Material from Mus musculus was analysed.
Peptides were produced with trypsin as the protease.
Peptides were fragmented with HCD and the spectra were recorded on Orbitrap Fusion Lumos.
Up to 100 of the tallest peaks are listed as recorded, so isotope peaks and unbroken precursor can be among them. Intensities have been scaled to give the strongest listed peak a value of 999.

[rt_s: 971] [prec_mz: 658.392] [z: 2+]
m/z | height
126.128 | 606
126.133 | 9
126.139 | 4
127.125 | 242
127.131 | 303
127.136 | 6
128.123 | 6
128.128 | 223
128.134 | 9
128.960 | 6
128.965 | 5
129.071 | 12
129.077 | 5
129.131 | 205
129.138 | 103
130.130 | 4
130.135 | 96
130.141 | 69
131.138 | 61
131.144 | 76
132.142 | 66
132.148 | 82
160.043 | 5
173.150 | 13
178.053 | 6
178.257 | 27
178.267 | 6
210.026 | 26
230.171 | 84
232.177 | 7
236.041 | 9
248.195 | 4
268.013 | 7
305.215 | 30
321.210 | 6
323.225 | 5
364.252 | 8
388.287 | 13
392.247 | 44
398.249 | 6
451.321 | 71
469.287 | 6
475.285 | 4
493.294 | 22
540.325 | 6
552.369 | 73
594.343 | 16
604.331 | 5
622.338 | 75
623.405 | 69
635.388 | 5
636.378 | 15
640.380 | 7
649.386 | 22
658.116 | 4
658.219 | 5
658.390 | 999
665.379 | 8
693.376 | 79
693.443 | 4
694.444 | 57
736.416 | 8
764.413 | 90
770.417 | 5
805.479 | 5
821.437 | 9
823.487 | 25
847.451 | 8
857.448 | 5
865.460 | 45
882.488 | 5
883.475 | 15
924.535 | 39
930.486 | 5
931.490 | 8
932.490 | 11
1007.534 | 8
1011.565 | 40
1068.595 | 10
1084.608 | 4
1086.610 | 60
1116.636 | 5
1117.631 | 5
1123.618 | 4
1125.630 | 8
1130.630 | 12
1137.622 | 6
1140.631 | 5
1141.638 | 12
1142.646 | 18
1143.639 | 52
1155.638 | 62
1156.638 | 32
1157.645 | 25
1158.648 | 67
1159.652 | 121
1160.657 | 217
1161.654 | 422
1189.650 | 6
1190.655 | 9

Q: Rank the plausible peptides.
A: (+304.21)-STEAATK(+304.21)
Confidence: almost certain

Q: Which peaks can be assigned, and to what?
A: 126.128 is reporter, 126.133 is reporter, 127.125 is reporter, 127.131 is reporter, 127.136 is reporter, 128.123 is reporter, 128.128 is reporter, 128.134 is reporter, 129.131 is reporter, 129.138 is reporter, 130.130 is reporter, 130.135 is reporter, 130.141 is reporter, 131.138 is reporter, 131.144 is reporter, 132.142 is reporter, 132.148 is reporter, 305.215 is whole tag, 364.252 is a1, 392.247 is b1, 451.321 is y1, 475.285 is b2-H2O, 493.294 is b2, 552.369 is y2, 594.343 is a3, 604.331 is b3-H2O, 622.338 is b3, 623.405 is y3, 649.386 is precursor-H2O^2, 658.390 is precursor^2, 665.379 is a4, 693.376 is b4, 694.444 is y4, 736.416 is a5, 764.413 is b5, 805.479 is y5-H2O, 823.487 is y5, 847.451 is b6-H2O, 865.460 is b6, 924.535 is y6

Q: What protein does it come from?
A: NADH-ubiquinone oxidoreductase chain 2 (mt-Nd2, P03893), residues 52 to 58 (not unique: other genes encoding it, 2).

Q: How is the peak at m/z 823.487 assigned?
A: Assignment for m/z 823.487: y5, i.e. the last 5 residues (EAATK), charge 1+.

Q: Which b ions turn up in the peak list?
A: b1, b2, b3, b4, b5 and b6.

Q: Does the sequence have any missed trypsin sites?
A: No, none.